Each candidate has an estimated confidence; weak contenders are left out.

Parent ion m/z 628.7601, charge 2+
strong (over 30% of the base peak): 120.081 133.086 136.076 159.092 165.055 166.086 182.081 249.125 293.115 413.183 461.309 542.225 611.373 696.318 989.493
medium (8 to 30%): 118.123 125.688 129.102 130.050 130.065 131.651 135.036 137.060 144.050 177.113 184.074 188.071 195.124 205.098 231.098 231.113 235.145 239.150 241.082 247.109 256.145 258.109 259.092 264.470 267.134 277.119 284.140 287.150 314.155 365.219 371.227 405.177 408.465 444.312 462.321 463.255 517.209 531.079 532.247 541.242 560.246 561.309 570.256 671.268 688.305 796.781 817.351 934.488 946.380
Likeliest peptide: QEFPWEEEY
Probability: 99%
Modifications: none
Chemical formula: C59H73N11O20
Calculated mass: 1255.5033 Da
Backbone bonds with an ion: 5 of 8
Stretches of unproven order: Q1-E2, P4-W5
Assignments: 182.081: y1+, 258.109: b2+, 405.177: b3+, 688.305: b5+, 817.351: b6+, 293.115: y2-H2O+, 241.082: b2-NH3+, 413.183: int PWE, 542.225: int PWEE, 560.246: int EFPW, 671.268: int PWEEE, 120.081: imm F, 136.076: imm Y, 159.092: imm W

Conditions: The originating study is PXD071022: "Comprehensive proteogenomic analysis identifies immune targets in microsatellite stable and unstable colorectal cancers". Species of origin: Homo sapiens. Undigested sample; no protease applied. Measured on Orbitrap Ascend.